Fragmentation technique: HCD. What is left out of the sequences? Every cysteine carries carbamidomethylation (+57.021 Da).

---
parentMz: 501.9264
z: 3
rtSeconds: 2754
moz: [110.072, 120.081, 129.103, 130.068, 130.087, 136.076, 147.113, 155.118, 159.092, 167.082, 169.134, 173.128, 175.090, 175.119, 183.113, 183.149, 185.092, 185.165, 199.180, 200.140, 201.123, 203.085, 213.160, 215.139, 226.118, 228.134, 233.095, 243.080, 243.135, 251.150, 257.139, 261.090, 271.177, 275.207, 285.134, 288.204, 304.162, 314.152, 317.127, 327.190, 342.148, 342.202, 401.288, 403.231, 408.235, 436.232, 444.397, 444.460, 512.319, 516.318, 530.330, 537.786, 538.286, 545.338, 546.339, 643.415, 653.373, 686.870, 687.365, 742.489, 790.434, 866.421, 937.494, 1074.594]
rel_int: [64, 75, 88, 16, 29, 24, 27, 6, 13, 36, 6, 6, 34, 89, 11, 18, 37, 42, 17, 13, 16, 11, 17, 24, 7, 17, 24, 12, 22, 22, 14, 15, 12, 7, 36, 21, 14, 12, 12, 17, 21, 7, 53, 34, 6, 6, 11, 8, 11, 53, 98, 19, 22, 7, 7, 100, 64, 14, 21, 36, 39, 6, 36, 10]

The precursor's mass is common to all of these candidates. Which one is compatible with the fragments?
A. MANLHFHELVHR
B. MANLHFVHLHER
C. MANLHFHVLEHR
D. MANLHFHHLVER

D, namely MANLHFHHLVER. Matched b and y ions per candidate: 9 for A, 8 for B, 9 for C and 12 for D.

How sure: 0.99
Ions assigned: 110.072 (H immonium); 120.081 (F immonium); 175.090 (a2+); 175.119 (y1+); 203.085 (b2+); 304.162 (y2+); 317.127 (b3+); 327.190 (y5++); 342.202 (int LVE); 403.231 (y3+); 436.232 (int ANLH); 516.318 (y4+); 537.786 (y8++); 538.286 (y8++ isotope); 653.373 (y5+); 686.870 (y11++); 790.434 (y6+); 937.494 (y7+)